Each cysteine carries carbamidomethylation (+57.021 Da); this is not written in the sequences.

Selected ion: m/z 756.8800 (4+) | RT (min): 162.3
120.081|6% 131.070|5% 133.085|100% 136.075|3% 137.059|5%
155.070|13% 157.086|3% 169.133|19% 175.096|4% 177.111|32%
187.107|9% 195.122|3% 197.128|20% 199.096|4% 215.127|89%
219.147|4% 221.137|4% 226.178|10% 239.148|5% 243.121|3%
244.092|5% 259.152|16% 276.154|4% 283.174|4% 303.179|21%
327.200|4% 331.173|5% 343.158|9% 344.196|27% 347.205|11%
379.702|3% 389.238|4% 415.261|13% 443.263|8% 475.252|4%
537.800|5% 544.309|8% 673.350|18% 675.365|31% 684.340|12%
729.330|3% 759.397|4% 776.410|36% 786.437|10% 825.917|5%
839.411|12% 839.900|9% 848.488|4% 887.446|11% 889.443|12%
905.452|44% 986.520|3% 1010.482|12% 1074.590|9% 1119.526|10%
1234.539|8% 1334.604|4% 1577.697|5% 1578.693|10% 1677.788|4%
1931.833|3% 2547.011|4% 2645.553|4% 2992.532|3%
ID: PVFVTEITDDLHFYVQDVETGTQLEK at M+1
How sure: 90%
PTMs: none; Molecular formula: C137H207N31O46; Calculated mass: 3022.4811 Da; Matched intensity: 43%; Protein match: Staphylococcal nuclease domain-containing protein 1 (SND1, Q7KZF4); Location: 684-709; Measured neutral mass: 3023.491 Da (M+1 peak); Order taken from the database: P1-V2, T8-H12, F13-Y14, V15-D17, G21-T22, E25-K26
Marked peaks:
120.08 → Imm-F
136.08 → Imm-Y
169.13 → a(2)
195.12 → y(3)(2+)
197.13 → b(2)
244.09 → QD internal
259.15 → y(4)(2+)
276.15 → y(2)
343.16 → VQD internal
344.20 → b(3)
379.70 → y(7)-18(2+)
389.24 → y(3)
443.26 → b(4)
544.31 → b(5)
673.35 → b(6)
675.37 → y(6)
684.34 → b(12)(2+)
776.41 → y(7)
786.44 → b(7)
839.41 → b(14)(2+)
887.45 → y(8)-18
905.45 → y(8)
986.52 → y(9)-18
1010.48 → b(17)(2+)
1119.53 → y(19)(2+)

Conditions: Sample from Homo sapiens. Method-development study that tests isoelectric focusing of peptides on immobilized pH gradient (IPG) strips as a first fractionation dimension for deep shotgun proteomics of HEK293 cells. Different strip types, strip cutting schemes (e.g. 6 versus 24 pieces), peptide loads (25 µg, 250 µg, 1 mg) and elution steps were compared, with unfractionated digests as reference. Sample conditions: run type: fraction series; strain: HEK293; material: cells; dose: 1 mg peptide; fraction: 02. The digest was prepared with trypsin. Precursor fragmentation: HCD.